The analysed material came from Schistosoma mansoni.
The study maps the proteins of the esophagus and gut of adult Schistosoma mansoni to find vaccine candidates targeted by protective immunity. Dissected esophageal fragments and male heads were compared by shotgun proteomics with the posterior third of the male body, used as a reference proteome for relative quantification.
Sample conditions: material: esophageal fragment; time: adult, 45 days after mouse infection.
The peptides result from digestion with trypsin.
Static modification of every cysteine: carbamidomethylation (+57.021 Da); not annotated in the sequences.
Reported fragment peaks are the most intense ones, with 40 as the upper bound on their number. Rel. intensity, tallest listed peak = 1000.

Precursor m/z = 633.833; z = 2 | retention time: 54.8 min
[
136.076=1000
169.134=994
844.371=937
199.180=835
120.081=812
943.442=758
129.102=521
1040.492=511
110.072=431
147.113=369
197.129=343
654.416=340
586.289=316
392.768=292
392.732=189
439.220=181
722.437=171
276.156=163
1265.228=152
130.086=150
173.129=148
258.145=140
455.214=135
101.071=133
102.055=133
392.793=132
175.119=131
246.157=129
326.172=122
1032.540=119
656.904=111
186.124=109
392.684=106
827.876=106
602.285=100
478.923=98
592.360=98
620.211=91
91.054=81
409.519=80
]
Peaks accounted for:
  102.055 imm. E
  120.081 imm. F
  129.102 y1-H2O+
  130.086 y1-NH3+
  136.076 imm. Y
  147.113 y1+
  169.134 internal PV-CO
  197.129 internal PV
  199.180 a2+
  258.145 y2-H2O+
  276.156 y2+
  326.172 internal PVE
  439.220 y3+
  455.214 internal PVEE
  586.289 y4+
  602.285 internal PVEEF
  844.371 y6+
  943.442 y7+
  1040.492 y8+
Match: LIPVEEFYEK
Match confidence: high
Mods: none | Bonds covered: 7 of 9 | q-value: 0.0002 | Taxon: Schistosoma mansoni | Neutral mass: 1265.651 Da | Order not fixed by the main ion series: none